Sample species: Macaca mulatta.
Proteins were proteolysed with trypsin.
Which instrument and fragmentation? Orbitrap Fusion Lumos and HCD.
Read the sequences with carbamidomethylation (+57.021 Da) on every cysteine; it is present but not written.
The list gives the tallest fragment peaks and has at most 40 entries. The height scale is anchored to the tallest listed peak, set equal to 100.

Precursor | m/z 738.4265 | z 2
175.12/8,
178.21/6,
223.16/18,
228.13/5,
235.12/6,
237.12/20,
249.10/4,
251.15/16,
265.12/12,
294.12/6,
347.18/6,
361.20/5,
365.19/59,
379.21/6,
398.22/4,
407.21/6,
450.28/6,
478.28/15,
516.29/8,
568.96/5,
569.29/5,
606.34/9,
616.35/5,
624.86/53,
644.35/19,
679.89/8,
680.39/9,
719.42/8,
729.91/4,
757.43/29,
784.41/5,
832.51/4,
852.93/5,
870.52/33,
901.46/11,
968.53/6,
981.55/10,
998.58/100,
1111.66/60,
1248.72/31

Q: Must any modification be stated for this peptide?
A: No modifications to list.

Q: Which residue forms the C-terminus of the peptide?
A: R, arginine.

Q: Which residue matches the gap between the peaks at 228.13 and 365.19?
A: Spacing 137.06 -> histidine (H), residue mass 137.06.

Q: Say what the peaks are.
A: 175.12 -> y1, 516.29 -> y4, 644.35 -> y5, 757.43 -> y6, 870.52 -> y7, 998.58 -> y8, 1111.66 -> y9, 1248.72 -> y10, 624.86 -> y10²⁺, 228.13 -> b2, 365.19 -> b3, 478.28 -> b4, 606.34 -> b5, 719.42 -> b6, 832.51 -> b7, 981.55 -> y8-NH3, 616.35 -> y10-NH3²⁺, 680.39 -> y11-NH3²⁺, 347.18 -> b3-H2O, 450.28 -> a4, 729.91 -> p-NH3²⁺, 223.16 -> internal HI-CO, 251.15 -> internal HI, 379.21 -> internal QHI

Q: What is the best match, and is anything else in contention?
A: VQHIQLLQQNVR - very strong, 99%

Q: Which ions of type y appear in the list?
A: y1, y4, y5, y6, y7, y8, y9 and y10.

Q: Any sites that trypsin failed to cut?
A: It has none.

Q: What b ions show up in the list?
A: b2, b3, b4, b5, b6 and b7.

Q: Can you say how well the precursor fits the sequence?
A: A theoretical m/z of 738.4257 puts the error at +1.1 ppm.